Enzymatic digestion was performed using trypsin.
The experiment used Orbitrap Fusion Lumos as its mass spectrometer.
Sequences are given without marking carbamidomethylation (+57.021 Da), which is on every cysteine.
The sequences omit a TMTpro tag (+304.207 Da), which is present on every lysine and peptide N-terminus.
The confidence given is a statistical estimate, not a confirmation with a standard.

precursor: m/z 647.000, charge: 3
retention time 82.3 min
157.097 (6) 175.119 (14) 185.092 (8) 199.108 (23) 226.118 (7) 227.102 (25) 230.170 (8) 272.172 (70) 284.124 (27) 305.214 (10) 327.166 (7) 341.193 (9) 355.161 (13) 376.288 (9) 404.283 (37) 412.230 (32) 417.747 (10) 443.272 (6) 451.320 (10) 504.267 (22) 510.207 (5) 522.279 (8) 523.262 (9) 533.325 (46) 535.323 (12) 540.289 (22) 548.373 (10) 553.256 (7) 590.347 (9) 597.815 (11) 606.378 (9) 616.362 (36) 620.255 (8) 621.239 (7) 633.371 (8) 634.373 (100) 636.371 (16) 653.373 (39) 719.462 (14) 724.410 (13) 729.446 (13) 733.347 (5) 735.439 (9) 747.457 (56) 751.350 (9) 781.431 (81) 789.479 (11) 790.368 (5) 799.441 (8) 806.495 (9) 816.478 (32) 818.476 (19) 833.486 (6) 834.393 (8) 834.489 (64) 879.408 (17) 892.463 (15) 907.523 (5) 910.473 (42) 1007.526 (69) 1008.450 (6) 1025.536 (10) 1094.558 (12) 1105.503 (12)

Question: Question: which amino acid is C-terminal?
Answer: Arginine (R)

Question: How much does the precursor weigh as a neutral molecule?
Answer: Applying (m/z − 1.00728) × 3 yields 1937.978 Da.

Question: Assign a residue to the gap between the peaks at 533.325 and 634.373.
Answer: The gap equals 101.048 and corresponds to threonine (T), which has a residue mass of 101.048.

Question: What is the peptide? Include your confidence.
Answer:
  VETLSPEGALQAS[+79.9663]PR (prob. 0.99)

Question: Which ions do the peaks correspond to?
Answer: [(634.373, "b3"), (781.431, "y8-H3PO4"), (272.172, "y2"), (1007.526, "y10-H3PO4"), (834.489, "b5"), (747.457, "b4"), (533.325, "b2"), (910.473, "y9-H3PO4"), (653.373, "y6-H3PO4"), (404.283, "b1"), (616.362, "b3-H2O"), (412.230, "y4-H3PO4"), (816.478, "b5-H2O"), (284.124, "PEG internal"), (227.102, "PE internal"), (199.108, "PE-CO internal"), (540.289, "y5-H3PO4"), (504.267, "y10-H3PO4++"), (879.408, "y8"), (719.462, "a4"), (175.119, "y1"), (729.446, "b4-H2O"), (724.410, "y7-H3PO4"), (355.161, "PEGA internal"), (1094.558, "y11-H3PO4"), (1105.503, "y10"), (305.214, "tag ion"), (376.288, "a1"), (606.378, "a3"), (806.495, "a5"), (341.193, "y3-H3PO4"), (751.350, "y6"), (620.255, "y5-H2O"), (185.092, "SP internal"), (553.256, "y10++"), (621.239, "y5-NH3"), (1008.450, "y9"), (157.097, "SP-CO internal"), (510.207, "y4")]

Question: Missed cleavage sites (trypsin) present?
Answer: No missed sites.

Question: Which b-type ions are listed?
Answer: b1, b2, b3, b4 and b5.